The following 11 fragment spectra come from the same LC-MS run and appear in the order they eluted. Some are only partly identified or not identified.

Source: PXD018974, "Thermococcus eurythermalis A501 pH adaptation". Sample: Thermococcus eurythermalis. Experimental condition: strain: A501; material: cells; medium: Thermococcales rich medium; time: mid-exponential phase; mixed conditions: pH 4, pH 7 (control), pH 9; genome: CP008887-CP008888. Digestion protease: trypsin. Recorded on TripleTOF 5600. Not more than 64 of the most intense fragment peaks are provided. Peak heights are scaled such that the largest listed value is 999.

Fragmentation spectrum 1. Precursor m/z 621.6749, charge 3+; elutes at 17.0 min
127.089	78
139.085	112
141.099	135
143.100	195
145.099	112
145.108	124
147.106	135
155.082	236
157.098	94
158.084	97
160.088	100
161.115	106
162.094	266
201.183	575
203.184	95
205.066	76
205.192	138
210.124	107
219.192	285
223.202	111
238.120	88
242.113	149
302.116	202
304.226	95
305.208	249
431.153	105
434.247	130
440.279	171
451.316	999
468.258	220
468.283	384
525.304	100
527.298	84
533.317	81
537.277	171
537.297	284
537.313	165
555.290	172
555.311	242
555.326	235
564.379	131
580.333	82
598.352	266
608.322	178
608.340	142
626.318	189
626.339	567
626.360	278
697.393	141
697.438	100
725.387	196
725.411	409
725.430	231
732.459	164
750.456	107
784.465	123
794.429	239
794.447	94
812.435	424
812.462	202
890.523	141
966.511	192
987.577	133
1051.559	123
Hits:
1. (itraq8)-YSAVSPGM(ox)EGIK(itraq8), probable
Fragment annotation: SPG internal at 242.113 | PGM(ox) internal at 302.116 | intact tag at 305.208 | PGM(ox)E internal at 431.153 | a1 at 440.279 | y1 at 451.316 | b1 at 468.283 | a2 at 527.298 | b2-H2O at 537.297 | b2 at 555.311 | a3 at 598.352 | b3-H2O at 608.340 | b3 at 626.339 | b4 at 725.411 | y4-H2O at 732.459 | y4 at 750.456 | b5-H2O at 794.429 | b5 at 812.435 | y6-CH4SO at 890.523 | b7 at 966.511 | y7-CH4SO at 987.577 | y7 at 1051.559

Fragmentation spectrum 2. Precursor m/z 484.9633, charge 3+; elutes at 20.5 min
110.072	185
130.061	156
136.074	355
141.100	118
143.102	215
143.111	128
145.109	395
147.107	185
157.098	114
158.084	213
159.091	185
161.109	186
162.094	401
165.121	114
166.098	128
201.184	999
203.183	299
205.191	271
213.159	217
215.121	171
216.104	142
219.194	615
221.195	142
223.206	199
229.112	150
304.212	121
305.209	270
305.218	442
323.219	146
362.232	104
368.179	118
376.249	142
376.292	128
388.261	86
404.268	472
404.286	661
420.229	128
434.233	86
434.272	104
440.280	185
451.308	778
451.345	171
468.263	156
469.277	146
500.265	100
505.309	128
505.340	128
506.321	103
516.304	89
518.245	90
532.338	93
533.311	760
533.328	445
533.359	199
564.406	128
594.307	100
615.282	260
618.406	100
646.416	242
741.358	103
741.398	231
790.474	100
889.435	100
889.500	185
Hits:
1. (itraq8)-VEIENIK(itraq8), probable
Fragment annotation: intact tag at 305.218 | a1 at 376.292 | b1 at 404.286 | a2 at 505.340 | y6-H2O^2 at 516.304 | b2 at 533.328 | y2 at 564.406 | b3 at 646.416 | y4-NH3 at 790.474 | b5 at 889.500

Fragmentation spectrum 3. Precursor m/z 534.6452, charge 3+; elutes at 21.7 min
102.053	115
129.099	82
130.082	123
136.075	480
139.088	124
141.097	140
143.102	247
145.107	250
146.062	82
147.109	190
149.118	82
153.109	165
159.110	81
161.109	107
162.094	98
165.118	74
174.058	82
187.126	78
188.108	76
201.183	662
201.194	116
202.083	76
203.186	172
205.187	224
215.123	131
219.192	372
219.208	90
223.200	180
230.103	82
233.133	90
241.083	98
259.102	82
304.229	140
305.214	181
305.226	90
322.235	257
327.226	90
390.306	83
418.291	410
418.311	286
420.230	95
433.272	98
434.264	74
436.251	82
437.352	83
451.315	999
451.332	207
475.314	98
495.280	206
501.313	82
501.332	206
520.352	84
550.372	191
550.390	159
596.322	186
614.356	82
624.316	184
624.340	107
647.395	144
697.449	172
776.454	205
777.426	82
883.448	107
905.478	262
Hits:
1. (itraq8)-LTQEEFVK(itraq8), probable
Fragment annotation: E immonium at 102.053 | intact tag at 305.214 | a1 at 390.306 | b1 at 418.291 | y1 at 451.315 | b2-H2O at 501.332 | y2 at 550.390 | b3 at 647.395 | y3 at 697.449 | b4 at 776.454 | b5 at 905.478

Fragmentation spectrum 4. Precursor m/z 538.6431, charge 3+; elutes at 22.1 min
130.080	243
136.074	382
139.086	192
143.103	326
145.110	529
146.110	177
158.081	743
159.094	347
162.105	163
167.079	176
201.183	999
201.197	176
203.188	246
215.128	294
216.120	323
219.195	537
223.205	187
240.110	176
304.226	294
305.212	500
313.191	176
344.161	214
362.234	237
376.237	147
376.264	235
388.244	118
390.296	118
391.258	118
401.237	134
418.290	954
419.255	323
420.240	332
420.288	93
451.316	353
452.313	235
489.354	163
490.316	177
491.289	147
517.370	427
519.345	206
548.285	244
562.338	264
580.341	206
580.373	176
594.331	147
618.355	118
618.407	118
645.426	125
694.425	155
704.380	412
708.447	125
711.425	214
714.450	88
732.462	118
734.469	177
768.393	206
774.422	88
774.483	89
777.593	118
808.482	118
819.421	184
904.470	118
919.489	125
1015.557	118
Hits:
1. (itraq8)-LVQEEMEK(itraq8), probable
Fragment annotation: intact tag at 305.212 | a1 at 390.296 | b1 at 418.290 | y1 at 451.316 | a2 at 489.354 | b2 at 517.370 | y2-H2O at 562.338 | y2 at 580.373 | b3 at 645.426 | y3 at 711.425 | b4 at 774.483

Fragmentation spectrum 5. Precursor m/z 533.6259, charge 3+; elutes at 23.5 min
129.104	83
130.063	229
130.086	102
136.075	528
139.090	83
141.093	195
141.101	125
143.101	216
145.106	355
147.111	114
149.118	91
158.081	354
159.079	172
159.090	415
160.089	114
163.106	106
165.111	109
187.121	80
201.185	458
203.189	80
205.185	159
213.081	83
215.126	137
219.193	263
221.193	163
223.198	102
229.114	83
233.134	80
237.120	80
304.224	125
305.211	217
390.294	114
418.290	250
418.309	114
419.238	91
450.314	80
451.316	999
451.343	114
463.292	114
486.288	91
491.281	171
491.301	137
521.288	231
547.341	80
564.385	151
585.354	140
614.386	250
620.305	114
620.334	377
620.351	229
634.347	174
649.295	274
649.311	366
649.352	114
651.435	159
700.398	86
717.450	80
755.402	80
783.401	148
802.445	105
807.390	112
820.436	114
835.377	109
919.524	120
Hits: unassigned

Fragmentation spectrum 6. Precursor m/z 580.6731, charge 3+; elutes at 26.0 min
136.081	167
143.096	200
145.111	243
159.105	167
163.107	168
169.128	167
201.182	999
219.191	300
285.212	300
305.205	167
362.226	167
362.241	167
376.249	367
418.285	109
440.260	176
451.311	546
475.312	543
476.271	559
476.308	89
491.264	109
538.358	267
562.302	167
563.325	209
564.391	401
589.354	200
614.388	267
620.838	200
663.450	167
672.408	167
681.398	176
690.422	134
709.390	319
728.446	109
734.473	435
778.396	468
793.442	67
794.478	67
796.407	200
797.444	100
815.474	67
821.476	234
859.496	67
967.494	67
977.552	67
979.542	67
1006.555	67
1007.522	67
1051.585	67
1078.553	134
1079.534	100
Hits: no reliable match

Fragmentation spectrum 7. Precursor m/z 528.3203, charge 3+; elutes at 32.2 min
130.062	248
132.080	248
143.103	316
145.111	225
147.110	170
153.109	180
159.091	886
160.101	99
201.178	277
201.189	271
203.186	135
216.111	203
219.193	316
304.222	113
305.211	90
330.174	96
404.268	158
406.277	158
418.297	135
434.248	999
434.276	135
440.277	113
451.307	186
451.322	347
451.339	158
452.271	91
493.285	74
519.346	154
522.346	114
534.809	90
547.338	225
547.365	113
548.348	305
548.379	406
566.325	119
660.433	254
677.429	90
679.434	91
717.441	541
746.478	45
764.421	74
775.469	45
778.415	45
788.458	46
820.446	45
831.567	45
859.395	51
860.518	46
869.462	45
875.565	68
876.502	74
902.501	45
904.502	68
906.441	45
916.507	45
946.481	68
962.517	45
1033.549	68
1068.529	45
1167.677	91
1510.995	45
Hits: unassigned

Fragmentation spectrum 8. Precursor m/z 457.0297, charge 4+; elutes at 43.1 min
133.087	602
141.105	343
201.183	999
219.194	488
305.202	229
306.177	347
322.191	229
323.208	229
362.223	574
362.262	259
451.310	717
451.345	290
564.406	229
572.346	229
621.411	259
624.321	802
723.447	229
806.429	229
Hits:
1. (itraq8)-GFDVTLIGPGIK(itraq8), probable
Fragment annotation: intact tag at 305.202 | b1 at 362.223 | y1 at 451.310 | y2 at 564.406 | y3 at 621.411 | b3 at 624.321 | b5-H2O at 806.429

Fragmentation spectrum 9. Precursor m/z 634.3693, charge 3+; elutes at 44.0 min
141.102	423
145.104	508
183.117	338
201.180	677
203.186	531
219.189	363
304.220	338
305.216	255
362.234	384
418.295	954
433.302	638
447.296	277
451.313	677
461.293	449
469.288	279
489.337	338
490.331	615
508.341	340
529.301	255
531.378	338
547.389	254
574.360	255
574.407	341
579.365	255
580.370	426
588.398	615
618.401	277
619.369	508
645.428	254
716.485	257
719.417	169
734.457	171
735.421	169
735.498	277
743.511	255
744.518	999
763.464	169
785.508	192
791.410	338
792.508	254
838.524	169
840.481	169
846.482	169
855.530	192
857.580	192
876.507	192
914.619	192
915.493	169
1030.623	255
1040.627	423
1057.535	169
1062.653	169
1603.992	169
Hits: no confident match

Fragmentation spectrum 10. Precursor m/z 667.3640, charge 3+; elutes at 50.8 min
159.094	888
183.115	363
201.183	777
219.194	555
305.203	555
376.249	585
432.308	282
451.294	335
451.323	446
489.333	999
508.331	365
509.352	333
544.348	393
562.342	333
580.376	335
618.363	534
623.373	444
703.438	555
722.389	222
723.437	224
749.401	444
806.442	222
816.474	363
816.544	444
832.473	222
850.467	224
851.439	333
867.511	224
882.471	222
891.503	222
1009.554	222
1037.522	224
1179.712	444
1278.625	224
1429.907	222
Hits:
1. (itraq8)-AIEMTWLEVDGK(itraq8), probable
Fragment annotation: W immonium at 159.094 | b1 at 376.249 | y1 at 451.323 | b2 at 489.333 | y2 at 508.331 | b3 at 618.363 | y3 at 623.373 | b4 at 749.401 | b5-H2O at 832.473 | b5 at 850.467 | b8 at 1278.625

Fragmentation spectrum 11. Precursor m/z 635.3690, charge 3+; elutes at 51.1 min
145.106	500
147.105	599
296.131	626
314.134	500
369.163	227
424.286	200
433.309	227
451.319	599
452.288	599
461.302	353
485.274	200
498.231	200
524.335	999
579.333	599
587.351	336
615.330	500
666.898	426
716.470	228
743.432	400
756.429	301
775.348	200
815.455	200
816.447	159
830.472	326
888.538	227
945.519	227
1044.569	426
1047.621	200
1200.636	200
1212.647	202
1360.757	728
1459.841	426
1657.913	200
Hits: none found